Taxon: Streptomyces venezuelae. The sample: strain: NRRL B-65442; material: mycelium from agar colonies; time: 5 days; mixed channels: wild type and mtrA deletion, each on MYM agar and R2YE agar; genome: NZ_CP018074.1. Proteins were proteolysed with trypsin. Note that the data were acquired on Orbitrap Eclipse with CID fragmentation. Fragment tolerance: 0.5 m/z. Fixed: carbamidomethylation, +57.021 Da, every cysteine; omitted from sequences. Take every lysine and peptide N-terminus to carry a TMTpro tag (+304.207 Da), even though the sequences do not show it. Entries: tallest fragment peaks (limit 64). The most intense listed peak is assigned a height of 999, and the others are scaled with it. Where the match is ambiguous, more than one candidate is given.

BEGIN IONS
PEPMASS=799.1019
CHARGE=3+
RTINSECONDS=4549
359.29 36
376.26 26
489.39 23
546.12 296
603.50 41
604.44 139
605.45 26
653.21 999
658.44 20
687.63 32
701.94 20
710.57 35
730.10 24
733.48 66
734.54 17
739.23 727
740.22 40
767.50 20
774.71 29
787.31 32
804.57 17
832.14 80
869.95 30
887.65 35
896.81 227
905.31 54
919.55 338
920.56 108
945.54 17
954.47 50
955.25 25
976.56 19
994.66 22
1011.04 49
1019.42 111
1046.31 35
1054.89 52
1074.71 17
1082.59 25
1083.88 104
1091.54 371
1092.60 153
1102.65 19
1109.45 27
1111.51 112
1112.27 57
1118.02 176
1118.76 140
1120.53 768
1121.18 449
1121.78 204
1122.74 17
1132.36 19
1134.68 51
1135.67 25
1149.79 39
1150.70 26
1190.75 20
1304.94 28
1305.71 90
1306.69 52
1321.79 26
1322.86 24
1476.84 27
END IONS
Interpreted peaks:
ion	m/z
y3 +ALR	359.29
y6 +AVE	658.44
y8²⁺ +DK	603.50
y9 +V	1304.94
y10²⁺ +N[Deamidated]	710.57
y11 +G	1476.84
y11²⁺	739.23
y13²⁺ +AD	832.14
y14²⁺ +E	896.81
b1 +A	376.26
b2 +L	489.39
b3 +D	604.44
b4 +E	733.48
b5 +A	804.57
b6 +D	919.55
b7 +G	976.56
b8 +N[Deamidated]	1091.54
b9 +V	1190.75
b10 +D	1305.71
b14²⁺	1019.42
b16²⁺ +AL	1111.51
y11-H2O²⁺	730.10
y14-H2O²⁺	887.65
y7²⁺ or b8²⁺	546.12
y9²⁺ or b10²⁺	653.21
b3+i	605.45
b4+i	734.54
b6+i	920.56
b8+i	1092.60
b10+i	1306.69
Sequences that fit:
- ALDEADGN[Deamidated]VDKAVEALR	0.99
Elemental formula: C90[13C]14H173N23[15N]4O36; Calculated monoisotopic mass: 2394.2888 Da; Error: -2.0 ppm; Explained intensity: 61%; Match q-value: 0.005; Protein: Elongation factor Ts (tsf, A0A5P2AMX8); Position in protein: 26-42; Order not shown by the fragments: A12-E14, A15-L16